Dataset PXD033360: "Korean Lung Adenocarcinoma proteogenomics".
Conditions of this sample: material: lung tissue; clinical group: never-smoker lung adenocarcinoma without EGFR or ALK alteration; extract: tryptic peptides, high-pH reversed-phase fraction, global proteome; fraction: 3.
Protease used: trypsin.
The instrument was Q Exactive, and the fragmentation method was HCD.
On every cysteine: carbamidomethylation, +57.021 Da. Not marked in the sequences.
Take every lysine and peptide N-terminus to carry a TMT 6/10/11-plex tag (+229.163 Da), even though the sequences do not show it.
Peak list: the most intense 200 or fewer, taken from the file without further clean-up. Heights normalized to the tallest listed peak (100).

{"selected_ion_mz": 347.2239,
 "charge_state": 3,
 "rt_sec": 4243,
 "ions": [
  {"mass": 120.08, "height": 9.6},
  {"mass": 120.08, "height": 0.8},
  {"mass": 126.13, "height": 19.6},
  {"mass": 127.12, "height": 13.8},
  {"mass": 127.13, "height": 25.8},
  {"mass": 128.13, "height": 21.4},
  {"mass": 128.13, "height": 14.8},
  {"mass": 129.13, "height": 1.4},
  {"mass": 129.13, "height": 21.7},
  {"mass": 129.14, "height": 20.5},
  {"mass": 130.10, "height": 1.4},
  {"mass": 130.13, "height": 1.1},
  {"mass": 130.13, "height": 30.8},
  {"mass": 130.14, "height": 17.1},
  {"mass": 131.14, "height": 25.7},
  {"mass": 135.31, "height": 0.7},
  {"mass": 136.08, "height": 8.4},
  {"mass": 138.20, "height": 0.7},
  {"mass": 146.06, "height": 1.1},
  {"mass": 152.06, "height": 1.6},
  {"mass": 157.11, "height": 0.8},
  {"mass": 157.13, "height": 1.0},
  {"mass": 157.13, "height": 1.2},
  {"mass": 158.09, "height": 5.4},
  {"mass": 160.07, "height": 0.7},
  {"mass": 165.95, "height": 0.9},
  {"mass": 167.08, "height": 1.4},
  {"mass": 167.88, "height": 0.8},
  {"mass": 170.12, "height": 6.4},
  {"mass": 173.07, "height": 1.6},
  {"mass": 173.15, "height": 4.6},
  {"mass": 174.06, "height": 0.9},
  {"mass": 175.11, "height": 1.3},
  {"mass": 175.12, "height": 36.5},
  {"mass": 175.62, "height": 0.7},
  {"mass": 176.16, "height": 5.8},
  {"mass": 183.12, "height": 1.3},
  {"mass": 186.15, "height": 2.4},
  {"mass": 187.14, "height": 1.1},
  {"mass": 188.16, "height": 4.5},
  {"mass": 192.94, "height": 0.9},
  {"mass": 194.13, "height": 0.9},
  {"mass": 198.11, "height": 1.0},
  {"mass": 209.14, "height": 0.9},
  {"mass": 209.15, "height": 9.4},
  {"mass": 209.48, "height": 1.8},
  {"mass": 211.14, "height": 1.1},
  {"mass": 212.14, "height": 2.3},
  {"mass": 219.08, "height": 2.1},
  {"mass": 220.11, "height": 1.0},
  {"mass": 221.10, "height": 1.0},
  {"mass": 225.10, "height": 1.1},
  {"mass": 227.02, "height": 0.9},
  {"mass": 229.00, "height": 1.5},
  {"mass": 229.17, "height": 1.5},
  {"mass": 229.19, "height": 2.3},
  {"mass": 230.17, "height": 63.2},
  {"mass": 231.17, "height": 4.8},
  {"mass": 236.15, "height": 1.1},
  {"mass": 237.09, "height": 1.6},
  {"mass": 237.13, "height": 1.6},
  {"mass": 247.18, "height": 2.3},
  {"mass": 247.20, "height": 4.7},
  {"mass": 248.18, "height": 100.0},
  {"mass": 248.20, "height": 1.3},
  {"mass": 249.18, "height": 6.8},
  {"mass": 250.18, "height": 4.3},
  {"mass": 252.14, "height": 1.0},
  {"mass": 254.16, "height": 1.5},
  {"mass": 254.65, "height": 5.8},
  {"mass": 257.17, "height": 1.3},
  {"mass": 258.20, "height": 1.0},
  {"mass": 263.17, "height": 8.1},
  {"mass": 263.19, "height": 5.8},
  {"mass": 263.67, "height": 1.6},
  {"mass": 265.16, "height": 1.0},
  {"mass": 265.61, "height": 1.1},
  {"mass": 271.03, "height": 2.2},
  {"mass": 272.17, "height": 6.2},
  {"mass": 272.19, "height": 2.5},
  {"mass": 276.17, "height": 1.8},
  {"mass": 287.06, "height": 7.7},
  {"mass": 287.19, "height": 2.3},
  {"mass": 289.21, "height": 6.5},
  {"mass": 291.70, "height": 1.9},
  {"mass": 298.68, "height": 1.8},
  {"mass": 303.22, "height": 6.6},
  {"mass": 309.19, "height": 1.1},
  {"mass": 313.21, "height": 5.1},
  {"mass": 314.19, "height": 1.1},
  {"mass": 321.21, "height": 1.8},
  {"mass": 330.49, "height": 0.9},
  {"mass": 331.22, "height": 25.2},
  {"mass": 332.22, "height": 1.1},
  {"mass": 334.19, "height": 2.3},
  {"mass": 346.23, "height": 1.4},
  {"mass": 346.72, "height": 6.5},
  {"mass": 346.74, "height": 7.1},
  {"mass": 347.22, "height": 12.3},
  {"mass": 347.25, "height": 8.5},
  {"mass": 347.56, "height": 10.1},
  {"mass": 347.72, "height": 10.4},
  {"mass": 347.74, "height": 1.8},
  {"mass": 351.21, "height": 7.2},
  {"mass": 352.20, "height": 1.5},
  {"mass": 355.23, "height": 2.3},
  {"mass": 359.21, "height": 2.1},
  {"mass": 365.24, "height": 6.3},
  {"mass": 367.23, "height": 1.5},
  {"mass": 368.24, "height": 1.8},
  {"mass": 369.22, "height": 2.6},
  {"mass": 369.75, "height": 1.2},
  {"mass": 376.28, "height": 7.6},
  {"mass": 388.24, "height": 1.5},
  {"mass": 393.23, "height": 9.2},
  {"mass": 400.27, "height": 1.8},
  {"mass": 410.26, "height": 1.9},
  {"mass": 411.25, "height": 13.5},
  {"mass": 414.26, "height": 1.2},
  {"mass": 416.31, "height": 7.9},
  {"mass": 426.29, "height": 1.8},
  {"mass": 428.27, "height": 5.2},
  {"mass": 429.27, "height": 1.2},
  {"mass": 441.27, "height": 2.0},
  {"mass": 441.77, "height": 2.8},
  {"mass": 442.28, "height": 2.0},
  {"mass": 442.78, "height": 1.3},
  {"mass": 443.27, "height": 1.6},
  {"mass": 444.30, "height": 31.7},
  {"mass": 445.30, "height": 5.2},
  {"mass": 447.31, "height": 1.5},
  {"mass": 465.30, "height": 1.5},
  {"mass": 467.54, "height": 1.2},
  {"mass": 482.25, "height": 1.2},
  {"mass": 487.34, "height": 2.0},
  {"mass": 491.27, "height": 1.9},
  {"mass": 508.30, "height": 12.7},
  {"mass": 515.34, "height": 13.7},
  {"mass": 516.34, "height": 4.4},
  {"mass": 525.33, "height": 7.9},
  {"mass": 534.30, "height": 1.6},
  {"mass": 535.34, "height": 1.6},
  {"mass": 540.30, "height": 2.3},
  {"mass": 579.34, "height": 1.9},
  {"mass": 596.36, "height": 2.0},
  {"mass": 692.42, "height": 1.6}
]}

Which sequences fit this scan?
TPPAIRR 0.95

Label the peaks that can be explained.
| m/z | ion |
|---|---|
| 230.17 | whole tag |
| 175.12 | y1 |
| 444.30 | y3 |
| 130.13 | reporter |
| 127.13 | reporter |
| 131.14 | reporter |
| 331.22 | b1 |
| 129.13 | reporter |
| 128.13 | reporter |
| 129.14 | reporter |
| 126.13 | reporter |
| 130.14 | reporter |
| 128.13 | reporter |
| 127.12 | reporter |
| 515.34 | y4 |
| 347.22 | parent+++ |
| 347.56 | parent+++ isotope |
| 525.33 | b3 |
| 303.22 | a1 |
| 158.09 | y1-NH3 |
| 428.27 | b2 |
| 445.30 | y3 isotope |
| 313.21 | y2-H2O |
| 231.17 | whole tag isotope |
| 516.34 | y4 isotope |
| 355.23 | y6++ |
| 596.36 | b4 |
| 410.26 | b2-H2O |
| 426.29 | y3-H2O |
| 400.27 | a2 |
| 692.42 | y6-NH3 |
| 535.34 | internal-PPAIR |
| 129.13 | reporter |
| 429.27 | b2 isotope |
| 130.13 | reporter |
| 314.19 | y2-NH3 |
| 332.22 | b1 isotope |
| 157.11 | y1-H2O |

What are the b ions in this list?
b1, b2, b3 and b4.